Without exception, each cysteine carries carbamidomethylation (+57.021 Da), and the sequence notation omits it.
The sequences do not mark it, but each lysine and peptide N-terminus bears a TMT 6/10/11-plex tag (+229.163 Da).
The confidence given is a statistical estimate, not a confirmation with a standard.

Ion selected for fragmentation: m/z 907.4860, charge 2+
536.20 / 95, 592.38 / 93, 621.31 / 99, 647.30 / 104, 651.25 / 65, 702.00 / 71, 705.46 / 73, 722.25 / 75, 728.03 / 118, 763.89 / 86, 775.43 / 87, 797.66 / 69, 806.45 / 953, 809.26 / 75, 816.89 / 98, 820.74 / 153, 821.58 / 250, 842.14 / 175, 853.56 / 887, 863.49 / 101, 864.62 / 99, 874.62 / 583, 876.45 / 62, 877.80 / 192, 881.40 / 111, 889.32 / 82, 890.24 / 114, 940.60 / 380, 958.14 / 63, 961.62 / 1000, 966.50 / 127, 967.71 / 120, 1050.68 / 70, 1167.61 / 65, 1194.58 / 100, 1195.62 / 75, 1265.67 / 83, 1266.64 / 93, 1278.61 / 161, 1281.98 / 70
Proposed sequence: GFGGVQVSPPNENVAI (confidence 0.90)
PTMs: only the fixed ones
Elemental formula: C78[13C]4H129N20[15N]O25
Error: +0.1 ppm
Bond coverage: 5 of 15
Specificity: one end was not made by the enzyme
Labelled peaks: 775.43 -> b6; 853.56 -> y8; 874.62 -> b7; 940.60 -> y9; 961.62 -> b8; 1167.61 -> y11; 1266.64 -> y12

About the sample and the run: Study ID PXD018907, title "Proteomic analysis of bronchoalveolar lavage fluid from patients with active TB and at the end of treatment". The sample was prepared from Homo sapiens. Recorded for this sample: material: bronchoalveolar lavage fluid supernatant; mixed groups: active TB pretreatment and end of treatment in one TMT set; extract: albumin and IgG depleted, C18 StageTip fractionated peptides; fraction: fraction 3. The digest was prepared with trypsin. The mass spectrometer used was Orbitrap Fusion Lumos, with CID as the fragmentation method. Expect fragment mass errors of up to 0.5 m/z.